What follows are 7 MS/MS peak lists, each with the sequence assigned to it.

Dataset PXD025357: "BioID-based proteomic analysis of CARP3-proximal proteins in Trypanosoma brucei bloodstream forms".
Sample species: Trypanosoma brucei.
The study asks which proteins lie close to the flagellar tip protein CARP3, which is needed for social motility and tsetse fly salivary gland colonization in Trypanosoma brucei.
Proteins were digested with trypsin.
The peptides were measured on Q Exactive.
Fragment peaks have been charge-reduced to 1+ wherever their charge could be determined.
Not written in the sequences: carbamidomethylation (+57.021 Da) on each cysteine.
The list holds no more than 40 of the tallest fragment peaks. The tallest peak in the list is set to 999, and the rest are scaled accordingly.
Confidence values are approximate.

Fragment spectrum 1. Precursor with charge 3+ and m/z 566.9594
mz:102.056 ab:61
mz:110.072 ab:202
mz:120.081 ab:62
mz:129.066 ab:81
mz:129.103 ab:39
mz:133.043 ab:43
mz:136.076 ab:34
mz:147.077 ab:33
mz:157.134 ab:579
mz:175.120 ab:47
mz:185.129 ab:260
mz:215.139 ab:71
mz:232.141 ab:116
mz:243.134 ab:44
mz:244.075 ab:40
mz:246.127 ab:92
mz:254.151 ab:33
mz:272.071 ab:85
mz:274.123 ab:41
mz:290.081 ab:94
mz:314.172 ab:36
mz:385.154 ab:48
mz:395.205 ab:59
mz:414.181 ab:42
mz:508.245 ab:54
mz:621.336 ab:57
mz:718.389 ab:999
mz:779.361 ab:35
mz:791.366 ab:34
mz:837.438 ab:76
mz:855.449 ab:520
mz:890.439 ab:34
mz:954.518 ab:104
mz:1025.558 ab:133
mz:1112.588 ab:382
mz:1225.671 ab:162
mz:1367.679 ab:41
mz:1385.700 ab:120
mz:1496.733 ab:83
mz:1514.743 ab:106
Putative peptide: ALECLSAVHPLFEGR
Confidence in the match: almost certain, 99%
Fragment matches: 718.389 [y6], 157.134 [a2], 855.449 [y7], 1112.588 [y10], 185.129 [b2], 110.072 [immonium H], 1225.671 [y11], 1025.558 [y9], 1385.700 [y12], 232.141 [y2], 1514.743 [y13], 954.518 [y8], 290.081 [EC internal], 246.127 [CL-CO internal], 272.071 [EC-H2O internal], 1496.733 [y13-H2O], 837.438 [y7-H2O], 215.139 [LE-CO internal], 120.081 [immonium F], 102.056 [immonium E], 395.205 [SAVH internal], 621.336 [y5], 175.120 [y1], 243.134 [LE internal], 133.043 [immonium C(cam)], 274.123 [CL internal], 314.172 [b3]

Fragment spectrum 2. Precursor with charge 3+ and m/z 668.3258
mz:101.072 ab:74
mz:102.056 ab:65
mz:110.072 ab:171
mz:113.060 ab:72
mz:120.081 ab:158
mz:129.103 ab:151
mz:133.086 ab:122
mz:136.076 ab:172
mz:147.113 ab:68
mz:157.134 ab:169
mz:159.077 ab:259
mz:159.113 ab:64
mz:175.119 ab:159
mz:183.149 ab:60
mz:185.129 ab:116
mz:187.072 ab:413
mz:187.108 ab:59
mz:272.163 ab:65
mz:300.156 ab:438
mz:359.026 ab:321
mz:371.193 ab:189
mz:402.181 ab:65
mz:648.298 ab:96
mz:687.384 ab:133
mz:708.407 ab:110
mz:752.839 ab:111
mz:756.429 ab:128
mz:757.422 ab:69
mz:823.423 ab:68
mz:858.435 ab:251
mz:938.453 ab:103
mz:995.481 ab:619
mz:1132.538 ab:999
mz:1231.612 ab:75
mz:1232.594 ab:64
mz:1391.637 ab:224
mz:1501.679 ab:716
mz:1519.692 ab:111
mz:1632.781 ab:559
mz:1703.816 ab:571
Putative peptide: DALAIQCVHGDDTLATFR
Confidence in the match: almost certain, 99%
Fragment matches: 1132.538 [y10], 1501.679 [y13-H2O], 995.481 [y9], 1703.816 [y15], 1632.781 [y14], 300.156 [b3], 187.072 [b2], 159.077 [a2], 1391.637 [y12], 371.193 [b4], 110.072 [immonium H], 157.134 [AL-CO internal], 175.119 [y1], 120.081 [immonium F], 185.129 [AL internal], 1519.692 [y13], 708.407 [y6], 938.453 [y8], 1231.612 [y11], 101.072 [immonium Q], 823.423 [y7], 272.163 [a3], 402.181 [IQC internal]

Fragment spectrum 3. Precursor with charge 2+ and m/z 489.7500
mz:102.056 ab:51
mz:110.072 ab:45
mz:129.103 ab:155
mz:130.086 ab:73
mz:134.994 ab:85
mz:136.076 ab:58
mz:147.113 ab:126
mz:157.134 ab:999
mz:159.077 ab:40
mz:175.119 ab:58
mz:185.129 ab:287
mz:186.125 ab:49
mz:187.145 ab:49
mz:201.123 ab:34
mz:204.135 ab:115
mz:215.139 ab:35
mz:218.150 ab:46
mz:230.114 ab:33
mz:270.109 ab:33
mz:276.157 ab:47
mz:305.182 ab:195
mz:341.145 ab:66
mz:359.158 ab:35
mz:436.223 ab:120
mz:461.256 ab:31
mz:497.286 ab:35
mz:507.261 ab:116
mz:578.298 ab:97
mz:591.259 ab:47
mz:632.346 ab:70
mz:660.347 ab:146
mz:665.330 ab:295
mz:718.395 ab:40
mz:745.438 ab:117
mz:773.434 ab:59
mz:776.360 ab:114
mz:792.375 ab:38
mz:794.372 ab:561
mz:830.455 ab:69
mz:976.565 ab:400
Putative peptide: AIESAAMSAK
Confidence in the match: almost certain, 99%
Fragment matches: 157.134 [a2], 794.372 [y8], 665.330 [y7], 185.129 [b2], 305.182 [y3], 129.103 [y1-H2O], 147.113 [y1], 436.223 [y4], 507.261 [y5], 776.360 [y8-H2O], 578.298 [y6], 130.086 [y1-NH3], 102.056 [immonium E], 218.150 [y2], 159.077 [SA internal], 359.158 [ESAA internal], 201.123 [y2-NH3], 230.114 [SAA internal]

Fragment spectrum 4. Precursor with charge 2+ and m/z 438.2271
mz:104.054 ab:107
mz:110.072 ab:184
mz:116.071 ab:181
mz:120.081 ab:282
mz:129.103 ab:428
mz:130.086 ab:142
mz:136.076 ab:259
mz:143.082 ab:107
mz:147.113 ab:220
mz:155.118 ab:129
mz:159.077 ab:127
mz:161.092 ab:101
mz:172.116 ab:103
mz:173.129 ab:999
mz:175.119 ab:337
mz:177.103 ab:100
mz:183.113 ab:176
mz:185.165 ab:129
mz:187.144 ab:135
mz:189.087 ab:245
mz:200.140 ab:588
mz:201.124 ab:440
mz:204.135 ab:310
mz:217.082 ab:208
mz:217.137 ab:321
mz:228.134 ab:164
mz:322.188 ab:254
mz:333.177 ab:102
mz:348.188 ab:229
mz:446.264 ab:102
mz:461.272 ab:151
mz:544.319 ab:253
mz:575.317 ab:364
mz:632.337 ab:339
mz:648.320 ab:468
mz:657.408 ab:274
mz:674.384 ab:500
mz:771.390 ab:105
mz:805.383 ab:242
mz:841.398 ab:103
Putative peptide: NLSDLEGK
Confidence in the match: almost certain, 99%
Fragment matches: 200.140 [a2], 648.320 [y6], 129.103 [y1-H2O], 204.135 [y2], 147.113 [y1], 228.134 [b2], 130.086 [y1-NH3], 446.264 [y4], 333.177 [y3]

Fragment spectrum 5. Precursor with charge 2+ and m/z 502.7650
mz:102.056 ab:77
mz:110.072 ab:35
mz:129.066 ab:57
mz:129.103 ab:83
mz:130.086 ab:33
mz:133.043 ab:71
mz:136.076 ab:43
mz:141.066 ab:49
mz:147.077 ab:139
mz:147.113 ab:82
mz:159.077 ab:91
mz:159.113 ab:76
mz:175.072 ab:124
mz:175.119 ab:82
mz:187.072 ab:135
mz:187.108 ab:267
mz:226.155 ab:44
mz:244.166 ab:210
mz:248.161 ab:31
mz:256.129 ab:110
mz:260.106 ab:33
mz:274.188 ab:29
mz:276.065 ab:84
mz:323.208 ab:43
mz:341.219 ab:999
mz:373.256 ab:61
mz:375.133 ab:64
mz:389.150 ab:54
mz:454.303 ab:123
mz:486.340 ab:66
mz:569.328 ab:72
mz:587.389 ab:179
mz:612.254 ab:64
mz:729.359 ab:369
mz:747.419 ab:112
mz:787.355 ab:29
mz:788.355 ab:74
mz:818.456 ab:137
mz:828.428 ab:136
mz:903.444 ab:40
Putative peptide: GEACTIVVR
Confidence in the match: almost certain, 99%
Fragment matches: 587.389 [y5], 818.456 [y7], 187.072 [b2], 747.419 [y6], 159.077 [a2], 175.119 [y1], 102.056 [immonium E], 133.043 [immonium C(cam)], 486.340 [y4], 373.256 [y3], 274.188 [y2]

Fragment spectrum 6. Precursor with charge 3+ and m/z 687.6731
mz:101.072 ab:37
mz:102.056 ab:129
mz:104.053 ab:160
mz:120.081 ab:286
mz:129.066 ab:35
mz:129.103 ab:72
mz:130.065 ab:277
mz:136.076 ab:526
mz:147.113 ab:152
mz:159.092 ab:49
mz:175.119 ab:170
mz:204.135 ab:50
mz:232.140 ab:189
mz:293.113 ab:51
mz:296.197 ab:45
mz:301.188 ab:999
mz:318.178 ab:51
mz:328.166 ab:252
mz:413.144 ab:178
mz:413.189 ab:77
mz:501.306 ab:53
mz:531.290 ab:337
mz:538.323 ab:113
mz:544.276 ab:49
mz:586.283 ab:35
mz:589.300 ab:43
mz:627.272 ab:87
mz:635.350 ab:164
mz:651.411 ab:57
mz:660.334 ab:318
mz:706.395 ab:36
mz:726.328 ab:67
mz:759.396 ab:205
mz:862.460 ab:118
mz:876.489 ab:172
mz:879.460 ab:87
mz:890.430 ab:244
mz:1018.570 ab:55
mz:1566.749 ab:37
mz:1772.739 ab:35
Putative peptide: QIM(ox)TYLLYEMVEGLEGR
Confidence in the match: highly likely, 90%
Fragment matches: 136.076 [immonium Y], 531.290 [y5], 660.334 [y6], 890.430 [y8], 759.396 [y7], 232.140 [y2], 175.119 [y1], 104.053 [immonium M], 102.056 [immonium E], 879.460 [b7], 589.300 [b5-CH4SO], 101.072 [a1]

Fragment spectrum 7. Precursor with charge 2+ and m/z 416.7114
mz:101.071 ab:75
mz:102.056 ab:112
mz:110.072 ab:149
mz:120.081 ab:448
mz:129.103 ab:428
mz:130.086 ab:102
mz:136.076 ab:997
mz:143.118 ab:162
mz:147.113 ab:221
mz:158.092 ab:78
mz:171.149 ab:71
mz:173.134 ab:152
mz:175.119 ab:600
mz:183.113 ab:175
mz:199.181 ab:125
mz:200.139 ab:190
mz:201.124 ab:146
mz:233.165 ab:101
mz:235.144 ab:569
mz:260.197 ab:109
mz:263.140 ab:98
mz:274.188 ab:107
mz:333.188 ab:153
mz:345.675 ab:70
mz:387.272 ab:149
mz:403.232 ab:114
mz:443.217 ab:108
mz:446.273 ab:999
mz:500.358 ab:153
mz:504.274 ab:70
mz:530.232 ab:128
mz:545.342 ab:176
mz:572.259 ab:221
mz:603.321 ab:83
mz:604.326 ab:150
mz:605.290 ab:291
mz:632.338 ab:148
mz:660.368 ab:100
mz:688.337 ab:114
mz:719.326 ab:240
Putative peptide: NLSDIDR
Confidence in the match: highly likely, 90%
Fragment matches: 175.119 [y1], 605.290 [y5], 200.139 [a2], 403.232 [y3], 158.092 [y1-NH3]